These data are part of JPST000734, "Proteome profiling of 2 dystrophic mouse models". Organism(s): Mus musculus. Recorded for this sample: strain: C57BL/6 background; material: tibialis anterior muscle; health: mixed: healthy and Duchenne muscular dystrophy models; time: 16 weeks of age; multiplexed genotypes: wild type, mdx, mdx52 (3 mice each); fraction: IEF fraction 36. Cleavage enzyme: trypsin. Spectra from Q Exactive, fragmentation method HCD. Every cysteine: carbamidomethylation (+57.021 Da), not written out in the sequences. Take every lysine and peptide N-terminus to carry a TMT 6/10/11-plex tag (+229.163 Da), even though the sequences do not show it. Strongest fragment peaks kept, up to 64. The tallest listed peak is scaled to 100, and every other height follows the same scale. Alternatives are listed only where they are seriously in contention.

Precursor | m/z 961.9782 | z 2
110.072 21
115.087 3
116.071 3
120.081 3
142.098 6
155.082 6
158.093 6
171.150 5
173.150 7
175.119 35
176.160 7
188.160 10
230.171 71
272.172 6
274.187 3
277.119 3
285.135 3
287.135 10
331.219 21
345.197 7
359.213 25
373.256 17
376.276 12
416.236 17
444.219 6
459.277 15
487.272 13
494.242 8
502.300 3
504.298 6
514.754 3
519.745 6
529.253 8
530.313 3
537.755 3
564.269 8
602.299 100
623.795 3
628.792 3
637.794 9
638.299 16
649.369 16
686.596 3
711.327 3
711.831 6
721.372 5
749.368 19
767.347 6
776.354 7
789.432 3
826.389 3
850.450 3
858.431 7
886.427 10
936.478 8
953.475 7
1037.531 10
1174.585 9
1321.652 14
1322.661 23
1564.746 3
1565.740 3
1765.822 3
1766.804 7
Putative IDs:
  EGADFHTSAEFEVVR, secure
PTMs: only the fixed ones; Precursor mass error: +2.4 ppm; From protein: Beta-centractin (Actr1b, Q8R5C5); Position in protein: 201-215; Neutral mass: 1921.942 Da; Order not fixed by the main ion series: A9-E10
Peaks accounted for: immonium H 110.07; immonium F 120.08; y1-NH3 158.09; y1 175.12; intact tag 230.17; y2 274.19; internal EF 277.12; internal FH 285.14; a1 331.22; b1 359.21; y3 373.26; b2 416.24; a3 459.28; b3 487.27; b7 2+ 494.24; y4 502.30; b8 2+ 537.76; b9-H2O 2+ 564.27; b4 602.30; b10-H2O 2+ 628.79; b10 2+ 637.79; y5 649.37; b11 2+ 711.33; a5 721.37; b5 749.37; a6 858.43; b6 886.43; y8 936.48; y9 1037.53; y10 1174.59; y11 1321.65; y14 1564.75; y14 iso1 1565.74